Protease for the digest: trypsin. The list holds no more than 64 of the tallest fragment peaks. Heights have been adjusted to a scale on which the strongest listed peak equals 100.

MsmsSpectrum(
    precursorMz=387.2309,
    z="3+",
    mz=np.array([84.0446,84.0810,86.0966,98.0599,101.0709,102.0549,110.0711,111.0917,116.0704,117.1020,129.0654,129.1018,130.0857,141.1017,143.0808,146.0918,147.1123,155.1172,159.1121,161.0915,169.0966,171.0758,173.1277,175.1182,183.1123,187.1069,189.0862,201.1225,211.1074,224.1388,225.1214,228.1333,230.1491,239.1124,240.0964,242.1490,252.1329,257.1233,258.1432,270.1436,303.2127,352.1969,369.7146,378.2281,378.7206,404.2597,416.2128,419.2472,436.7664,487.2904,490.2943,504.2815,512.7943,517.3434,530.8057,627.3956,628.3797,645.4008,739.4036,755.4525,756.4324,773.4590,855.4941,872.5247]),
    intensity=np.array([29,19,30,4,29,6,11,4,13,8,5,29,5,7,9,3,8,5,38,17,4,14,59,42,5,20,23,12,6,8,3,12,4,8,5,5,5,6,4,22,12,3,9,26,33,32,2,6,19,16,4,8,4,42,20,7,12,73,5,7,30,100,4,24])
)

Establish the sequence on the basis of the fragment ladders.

At charge 3+, a precursor m/z of 387.2309 gives a neutral mass of 1158.671 Da.

The y-ion series, read from the C-terminus, with a start of 19.018 (water plus a proton):
y1 175.1182: +156.1004 = R
y2 303.2127: +128.0945 = K
y3 404.2597: +101.0470 = T
y4 517.3434: +113.0837 = L/I
y5 645.4008: +128.0574 = Q
y6 773.4590: +128.0582 = Q
y7 872.5247: +99.0657 = V
Between the last y ion and the whole peptide (MH+): 287.15 = a gap that could be M + R

Together the steps give <287.15>VQQLTKR, with each open stretch written as its mass. I and L are not distinguished.

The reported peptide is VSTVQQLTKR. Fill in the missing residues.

VST weighs 287.148, for the gap of 287.15.
Its calculated mass is 1158.672 Da, and the precursor gives 1158.671.

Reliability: 99%
Fragment ions: 175.1182 y1 | 303.2127 y2 | 404.2597 y3 | 517.3434 y4 | 645.4008 y5 | 773.4590 y6 | 872.5247 y7 | 436.7664 y7^2 | 487.2904 y8^2 | 530.8057 y9^2 | 187.1069 b2 | 627.3956 y5-18 | 628.3797 y5-17 | 755.4525 y6-18 | 378.2281 y6-18^2 | 378.7206 y6-17^2 | 855.4941 y7-17 | 169.0966 b2-18 | 270.1436 b3-18 | 159.1121 a2 | 161.0915 internal ST-28 | 171.0758 internal ST-18 | 173.1277 internal TV-28 | 183.1123 internal TV-18 | 189.0862 internal ST | 201.1225 internal TV | 228.1333 internal VQ | 230.1491 internal TK | 242.1490 internal QL | 257.1233 internal QQ | 416.2128 internal STVQ | 84.0446 imm. Q-17 | 84.0810 imm. K-17 | 86.0966 imm. L/I | 101.0709 imm. Q